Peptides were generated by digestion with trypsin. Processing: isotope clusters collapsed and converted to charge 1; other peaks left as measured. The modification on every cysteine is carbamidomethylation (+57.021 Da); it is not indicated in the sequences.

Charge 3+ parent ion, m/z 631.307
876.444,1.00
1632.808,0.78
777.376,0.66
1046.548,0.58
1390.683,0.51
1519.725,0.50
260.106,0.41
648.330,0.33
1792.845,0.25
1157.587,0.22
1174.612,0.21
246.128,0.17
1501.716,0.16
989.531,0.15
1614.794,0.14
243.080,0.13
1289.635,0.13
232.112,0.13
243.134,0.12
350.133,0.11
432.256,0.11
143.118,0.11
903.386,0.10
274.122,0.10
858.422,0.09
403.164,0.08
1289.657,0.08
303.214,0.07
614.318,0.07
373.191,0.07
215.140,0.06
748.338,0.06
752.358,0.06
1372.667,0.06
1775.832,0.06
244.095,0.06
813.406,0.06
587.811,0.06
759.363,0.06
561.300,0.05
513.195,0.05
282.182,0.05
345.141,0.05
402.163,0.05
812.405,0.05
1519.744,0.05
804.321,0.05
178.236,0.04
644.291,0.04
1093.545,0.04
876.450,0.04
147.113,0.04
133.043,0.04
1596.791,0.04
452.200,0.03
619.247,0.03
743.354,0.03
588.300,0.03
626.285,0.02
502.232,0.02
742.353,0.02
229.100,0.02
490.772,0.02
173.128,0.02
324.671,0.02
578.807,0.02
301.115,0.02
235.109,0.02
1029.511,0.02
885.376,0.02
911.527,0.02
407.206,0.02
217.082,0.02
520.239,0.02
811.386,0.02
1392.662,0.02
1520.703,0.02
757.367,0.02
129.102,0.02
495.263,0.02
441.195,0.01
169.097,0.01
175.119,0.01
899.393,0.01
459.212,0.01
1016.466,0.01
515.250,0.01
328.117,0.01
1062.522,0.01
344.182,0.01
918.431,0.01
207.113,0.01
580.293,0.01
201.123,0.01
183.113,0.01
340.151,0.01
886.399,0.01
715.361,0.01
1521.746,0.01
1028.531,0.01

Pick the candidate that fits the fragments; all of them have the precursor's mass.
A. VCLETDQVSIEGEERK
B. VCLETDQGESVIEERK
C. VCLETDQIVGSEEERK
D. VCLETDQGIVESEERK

D
Tally of matched b and y ions: 15 for A, 18 for B, 16 for C and 23 for D.

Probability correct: 0.99
Fragment matches: 147.113 y1, 303.214 y2, 432.256 y3, 561.300 y4, 648.330 y5, 324.671 y5++, 777.376 y6, 876.444 y7, 989.531 y8, 495.263 y8++, 1046.548 y9, 1174.612 y10, 587.811 y10++, 1289.635 y11, 1390.683 y12, 1519.725 y13, 1632.808 y14, 1792.845 y15, 260.106 b2, 373.191 b3, 502.232 b4, 903.386 b8, 1016.466 b9, 129.102 y1-H2O, 759.363 y6-H2O, 858.422 y7-H2O, 1028.531 y9-H2O, 1029.511 y9-NH3, 1157.587 y10-NH3, 578.807 y10-H2O++, 1372.667 y12-H2O, 1501.716 y13-H2O, 1614.794 y14-H2O, 1775.832 y15-NH3, 885.376 b8-H2O, 232.112 a2, 215.140 int. LE-CO, 217.082 int. TD, 243.134 int. LE, 244.095 int. DQ, 246.128 int. CL-CO, 274.122 int. CL, 301.115 int. DQG, 344.182 int. LET, 345.141 int. TDQ, 402.163 int. TDQG, 403.164 int. CLE, 459.212 int. LETD, 133.043 imm. C(cam)